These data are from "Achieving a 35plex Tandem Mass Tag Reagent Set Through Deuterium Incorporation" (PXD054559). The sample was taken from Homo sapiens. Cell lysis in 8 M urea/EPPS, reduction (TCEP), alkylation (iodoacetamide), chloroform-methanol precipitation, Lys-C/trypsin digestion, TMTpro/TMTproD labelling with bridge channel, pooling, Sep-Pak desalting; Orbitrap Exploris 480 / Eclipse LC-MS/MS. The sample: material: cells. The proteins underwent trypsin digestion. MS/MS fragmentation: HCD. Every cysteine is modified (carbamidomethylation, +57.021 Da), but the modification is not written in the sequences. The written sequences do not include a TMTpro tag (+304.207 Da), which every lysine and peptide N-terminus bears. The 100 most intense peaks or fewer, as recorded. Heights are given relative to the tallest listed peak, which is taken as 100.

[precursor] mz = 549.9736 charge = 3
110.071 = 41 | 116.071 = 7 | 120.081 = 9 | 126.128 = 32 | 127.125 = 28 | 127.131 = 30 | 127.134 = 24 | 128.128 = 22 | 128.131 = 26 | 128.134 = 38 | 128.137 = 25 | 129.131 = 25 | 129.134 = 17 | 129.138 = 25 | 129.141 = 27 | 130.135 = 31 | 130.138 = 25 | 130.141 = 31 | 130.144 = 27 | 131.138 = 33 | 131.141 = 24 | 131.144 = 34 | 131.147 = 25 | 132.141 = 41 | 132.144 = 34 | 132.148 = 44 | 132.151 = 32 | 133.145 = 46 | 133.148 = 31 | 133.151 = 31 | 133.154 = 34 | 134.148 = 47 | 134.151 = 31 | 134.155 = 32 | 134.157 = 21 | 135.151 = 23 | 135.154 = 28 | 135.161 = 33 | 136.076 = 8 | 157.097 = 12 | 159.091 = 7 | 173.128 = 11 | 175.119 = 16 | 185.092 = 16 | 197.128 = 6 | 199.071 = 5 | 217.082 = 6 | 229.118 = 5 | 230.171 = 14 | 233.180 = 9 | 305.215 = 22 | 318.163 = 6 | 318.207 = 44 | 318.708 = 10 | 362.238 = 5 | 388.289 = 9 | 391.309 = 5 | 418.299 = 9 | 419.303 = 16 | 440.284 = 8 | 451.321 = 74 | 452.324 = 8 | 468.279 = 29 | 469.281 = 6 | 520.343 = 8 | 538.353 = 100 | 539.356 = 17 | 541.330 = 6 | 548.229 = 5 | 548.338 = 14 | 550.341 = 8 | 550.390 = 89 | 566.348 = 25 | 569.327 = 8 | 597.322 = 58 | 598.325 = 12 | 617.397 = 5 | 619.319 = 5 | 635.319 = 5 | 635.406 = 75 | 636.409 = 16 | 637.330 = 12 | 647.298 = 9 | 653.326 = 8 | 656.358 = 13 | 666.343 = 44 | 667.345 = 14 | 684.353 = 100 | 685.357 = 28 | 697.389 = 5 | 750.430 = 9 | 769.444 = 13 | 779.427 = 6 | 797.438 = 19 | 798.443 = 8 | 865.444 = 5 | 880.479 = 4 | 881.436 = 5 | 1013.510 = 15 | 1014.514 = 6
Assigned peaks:
- 126.128: reporter ion
- 127.125: reporter ion
- 127.131: reporter ion
- 127.134: reporter ion
- 128.128: reporter ion
- 128.131: reporter ion
- 128.134: reporter ion
- 128.137: reporter ion
- 129.131: reporter ion
- 129.134: reporter ion
- 129.138: reporter ion
- 129.141: reporter ion
- 130.135: reporter ion
- 130.138: reporter ion
- 130.141: reporter ion
- 130.144: reporter ion
- 131.138: reporter ion
- 131.141: reporter ion
- 131.144: reporter ion
- 131.147: reporter ion
- 132.141: reporter ion
- 132.144: reporter ion
- 132.148: reporter ion
- 132.151: reporter ion
- 133.145: reporter ion
- 133.148: reporter ion
- 133.151: reporter ion
- 133.154: reporter ion
- 134.148: reporter ion
- 134.151: reporter ion
- 134.155: reporter ion
- 134.157: reporter ion
- 135.151: reporter ion
- 135.154: reporter ion
- 135.161: reporter ion
- 136.076: Imm-Y
- 157.097: internal PS-28
- 185.092: internal PS
- 199.071: internal ES-18
- 217.082: internal ES
- 305.215: tag ion
- 318.207: y3^2
- 318.708: y3^2 iso1
- 440.284: a1
- 451.321: y1
- 452.324: y1 iso1
- 468.279: b1
- 469.281: b1 iso1
- 520.343: y2-18
- 538.353: y2
- 539.356: y2 iso1
- 569.327: a2
- 597.322: b2
- 598.325: b2 iso1
- 617.397: y3-18
- 635.406: y3
- 636.409: y3 iso1
- 656.358: a3
- 666.343: b3-18
- 667.345: b3-18 iso1
- 684.353: b3
- 685.357: b3 iso1
- 750.430: y4
- 769.444: a4
- 779.427: b4-18
- 797.438: b4
- 798.443: b4 iso1
- 880.479: b5-18
- 1013.510: b6
- 1014.514: b6 iso1
Plausible peptides:
  YESLTDPSK (99%)
Modifications: only the fixed ones | Elemental formula: C61[13C]14H120N12[15N]4O24 | Precursor error: -1.4 ppm | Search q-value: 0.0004 | Precursor neutral mass: 1646.899 Da | Residues the ladder does not order: none